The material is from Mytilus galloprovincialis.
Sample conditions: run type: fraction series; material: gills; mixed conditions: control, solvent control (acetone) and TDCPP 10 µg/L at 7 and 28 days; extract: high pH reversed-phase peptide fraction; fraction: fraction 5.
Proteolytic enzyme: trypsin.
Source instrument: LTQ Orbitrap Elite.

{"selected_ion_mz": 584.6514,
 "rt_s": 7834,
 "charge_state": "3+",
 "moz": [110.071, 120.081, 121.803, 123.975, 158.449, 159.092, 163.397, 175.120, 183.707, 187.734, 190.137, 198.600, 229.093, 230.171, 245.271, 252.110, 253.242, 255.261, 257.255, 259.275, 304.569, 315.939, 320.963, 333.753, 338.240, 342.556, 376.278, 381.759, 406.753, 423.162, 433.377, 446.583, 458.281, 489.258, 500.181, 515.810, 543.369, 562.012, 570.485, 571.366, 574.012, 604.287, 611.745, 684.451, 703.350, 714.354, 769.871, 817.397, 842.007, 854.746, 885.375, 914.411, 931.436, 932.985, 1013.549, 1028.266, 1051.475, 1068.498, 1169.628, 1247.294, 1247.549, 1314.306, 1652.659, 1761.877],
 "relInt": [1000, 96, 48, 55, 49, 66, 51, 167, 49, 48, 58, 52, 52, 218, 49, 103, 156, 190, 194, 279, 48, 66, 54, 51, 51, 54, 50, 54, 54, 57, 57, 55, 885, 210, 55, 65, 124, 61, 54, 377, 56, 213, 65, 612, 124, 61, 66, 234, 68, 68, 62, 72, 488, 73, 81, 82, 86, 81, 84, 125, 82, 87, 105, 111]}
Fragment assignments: 110.07 (H immonium), 159.09 (W immonium), 175.12 (y1), 229.09 (internal NN), 230.17 (tag ion), 252.11 (internal HN), 458.28 (b2), 489.26 (y3), 543.37 (a3), 571.37 (b3), 604.29 (y4), 684.45 (b4), 703.35 (y5), 817.40 (y6), 914.41 (y7-NH3), 931.44 (y7), 1051.48 (y8-NH3), 1068.50 (y8)
Best hit: [TMT6plex]-IDILHNNVDWQR
Confidence: 0.99
Elemental formula: C75[13C]4H123N22[15N]O22; Explained intensity: 59%; Cleavages seen: 9 of 11; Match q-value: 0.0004; Measured neutral mass: 1750.932 Da